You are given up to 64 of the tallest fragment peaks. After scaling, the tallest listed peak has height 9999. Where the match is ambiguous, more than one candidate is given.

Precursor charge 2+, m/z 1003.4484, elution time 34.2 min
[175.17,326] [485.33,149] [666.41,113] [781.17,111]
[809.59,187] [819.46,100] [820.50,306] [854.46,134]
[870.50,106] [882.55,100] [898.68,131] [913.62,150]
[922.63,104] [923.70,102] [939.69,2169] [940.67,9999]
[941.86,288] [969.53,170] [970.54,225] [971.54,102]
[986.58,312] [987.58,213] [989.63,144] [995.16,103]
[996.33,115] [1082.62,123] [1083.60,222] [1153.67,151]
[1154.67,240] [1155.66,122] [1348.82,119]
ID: GSSSAGPDGHALSSEAFSGER (confidence 0.90)
Modified residues: none
Precursor error: +2.5 ppm
Explained intensity: 4%
Bond coverage: 3 of 20
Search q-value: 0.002
Protein match: GYF domain-containing protein (TGME49_298610, A0A125YK80)
Species: Toxoplasma gondii
Precursor neutral mass: 2004.882 Da
Stretches of unproven order: G1-L12, S13-E15, A16-E20
What each peak is:
175.17  y1
666.41  y6
969.53  y9

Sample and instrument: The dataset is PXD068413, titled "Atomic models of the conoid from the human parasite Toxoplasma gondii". Derived from Toxoplasma gondii. The peptides result from digestion with trypsin. Instrument of acquisition: Orbitrap Eclipse. Fragment m/z values are accurate only to about 0.5.